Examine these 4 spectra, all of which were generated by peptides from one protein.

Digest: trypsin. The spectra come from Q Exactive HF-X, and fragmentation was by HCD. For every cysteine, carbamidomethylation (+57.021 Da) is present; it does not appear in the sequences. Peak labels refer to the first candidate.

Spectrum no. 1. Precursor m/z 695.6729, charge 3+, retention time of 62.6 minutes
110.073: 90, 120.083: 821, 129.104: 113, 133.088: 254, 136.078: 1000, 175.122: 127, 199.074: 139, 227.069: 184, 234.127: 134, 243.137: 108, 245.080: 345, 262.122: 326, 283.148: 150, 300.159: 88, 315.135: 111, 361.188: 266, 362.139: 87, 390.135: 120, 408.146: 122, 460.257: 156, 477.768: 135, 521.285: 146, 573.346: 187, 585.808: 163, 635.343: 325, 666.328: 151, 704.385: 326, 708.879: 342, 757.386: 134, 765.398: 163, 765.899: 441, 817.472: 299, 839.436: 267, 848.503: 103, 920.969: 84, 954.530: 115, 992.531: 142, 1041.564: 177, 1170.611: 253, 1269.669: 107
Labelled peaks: 175.122 is y1, 361.188 is y3, 460.257 is y4, 573.346 is y5, 704.385 is y6, 817.472 is y7, 954.530 is y8, 477.768 is y8++, 1041.564 is y9, 521.285 is y9++, 1170.611 is y10, 585.808 is y10++, 1269.669 is y11, 635.343 is y11++, 708.879 is y12++, 765.899 is y13++, 839.436 is y14++, 920.969 is y15++, 245.080 is b2, 408.146 is b3, 757.386 is y13-NH3++, 227.069 is b2-H2O, 390.135 is b3-H2O, 234.127 is FN-CO internal, 262.122 is FN internal, 110.073 is H immonium, 120.083 is F immonium, 136.078 is Y immonium
First choice: EDYFNFVESHLMLVGER
Conf.: 99%

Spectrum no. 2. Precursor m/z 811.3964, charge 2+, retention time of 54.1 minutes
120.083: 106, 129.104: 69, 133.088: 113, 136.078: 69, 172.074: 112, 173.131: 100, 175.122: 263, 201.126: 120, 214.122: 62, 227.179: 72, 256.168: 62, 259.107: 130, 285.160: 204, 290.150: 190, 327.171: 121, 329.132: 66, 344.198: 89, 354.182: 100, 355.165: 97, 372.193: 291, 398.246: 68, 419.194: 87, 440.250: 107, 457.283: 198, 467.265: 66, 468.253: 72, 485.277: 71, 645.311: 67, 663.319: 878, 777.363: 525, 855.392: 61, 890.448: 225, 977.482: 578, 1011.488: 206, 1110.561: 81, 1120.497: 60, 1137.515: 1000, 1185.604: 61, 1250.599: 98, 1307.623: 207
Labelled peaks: 175.122 is y1, 290.150 is y2, 419.194 is y3, 663.319 is y5, 777.363 is y6, 890.448 is y7, 977.482 is y8, 1137.515 is y9, 1250.599 is y10, 1307.623 is y11, 201.126 is b2, 372.193 is b4, 485.277 is b5, 645.311 is b6, 1120.497 is y9-NH3, 354.182 is b4-H2O, 355.165 is b4-NH3, 467.265 is b5-H2O, 468.253 is b5-NH3, 173.131 is a2, 344.198 is a4, 457.283 is a5, 172.074 is NG internal, 259.107 is SNG internal, 285.160 is NGL internal, 120.083 is F immonium
First choice: LSNGLCSLNPFEDR
Conf.: 99%

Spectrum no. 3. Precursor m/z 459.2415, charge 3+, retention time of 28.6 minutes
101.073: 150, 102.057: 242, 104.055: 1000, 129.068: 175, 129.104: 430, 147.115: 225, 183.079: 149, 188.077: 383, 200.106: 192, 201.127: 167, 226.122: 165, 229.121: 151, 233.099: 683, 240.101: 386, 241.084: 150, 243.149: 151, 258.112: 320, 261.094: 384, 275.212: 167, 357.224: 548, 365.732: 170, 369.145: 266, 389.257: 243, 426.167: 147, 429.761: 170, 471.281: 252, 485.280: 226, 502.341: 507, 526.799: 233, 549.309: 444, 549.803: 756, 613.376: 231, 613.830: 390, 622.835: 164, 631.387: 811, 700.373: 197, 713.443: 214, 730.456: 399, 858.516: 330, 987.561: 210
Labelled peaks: 147.115 is y1, 275.212 is y2, 389.257 is y3, 502.341 is y4, 631.387 is y5, 730.456 is y6, 365.732 is y6++, 858.516 is y8, 429.761 is y8++, 987.561 is y9, 622.835 is y11++, 261.094 is b2, 129.104 is y1-H2O, 613.376 is y5-H2O, 485.280 is y9-H2O++, 549.309 is y10-H2O++, 549.803 is y10-NH3++, 613.830 is y11-H2O++, 233.099 is a2, 129.068 is GA internal, 201.127 is VE-CO internal, 229.121 is VE internal, 240.101 is EQ-H2O internal, 243.149 is NK internal, 258.112 is EQ internal, 101.073 is Q immonium, 102.057 is E immonium, 104.055 is M immonium
First choice: MEQEGAVELNKK
Conf.: 99%

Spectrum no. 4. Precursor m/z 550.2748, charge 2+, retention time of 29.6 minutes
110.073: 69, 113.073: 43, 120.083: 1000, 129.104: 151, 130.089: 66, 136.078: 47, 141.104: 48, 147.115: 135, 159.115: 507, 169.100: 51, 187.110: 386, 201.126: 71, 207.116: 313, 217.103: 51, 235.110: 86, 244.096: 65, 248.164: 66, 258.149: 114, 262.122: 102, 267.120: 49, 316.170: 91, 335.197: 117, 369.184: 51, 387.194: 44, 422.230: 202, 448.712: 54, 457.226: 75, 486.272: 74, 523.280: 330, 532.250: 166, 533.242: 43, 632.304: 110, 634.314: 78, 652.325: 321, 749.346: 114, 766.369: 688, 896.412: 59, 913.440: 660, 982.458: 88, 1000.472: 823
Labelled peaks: 147.115 is y1, 248.164 is y2, 335.197 is y3, 422.230 is y4, 523.280 is y5, 652.325 is y6, 766.369 is y7, 913.440 is y8, 457.226 is y8++, 1000.472 is y9, 187.110 is b2, 129.104 is y1-H2O, 130.089 is y1-NH3, 634.314 is y6-H2O, 749.346 is y7-NH3, 896.412 is y8-NH3, 448.712 is y8-NH3++, 982.458 is y9-H2O, 169.100 is b2-H2O, 316.170 is b3-H2O, 159.115 is a2, 207.116 is SF-CO internal, 235.110 is SF internal, 244.096 is NE internal, 262.122 is FN internal, 120.083 is F immonium
First choice: VSFNETSSTK
Conf.: 99%

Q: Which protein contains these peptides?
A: Ribonuclease R (rnr, A0A5F0MHQ2, Carnobacterium divergens).

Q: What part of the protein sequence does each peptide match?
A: MEQEGAVELNKK (50-61), LSNGLCSLNPFEDR (338-351), EDYFNFVESHLMLVGER (674-690), VSFNETSSTK (772-781).

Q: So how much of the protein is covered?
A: They account for 53 of the protein's 804 residues (7%).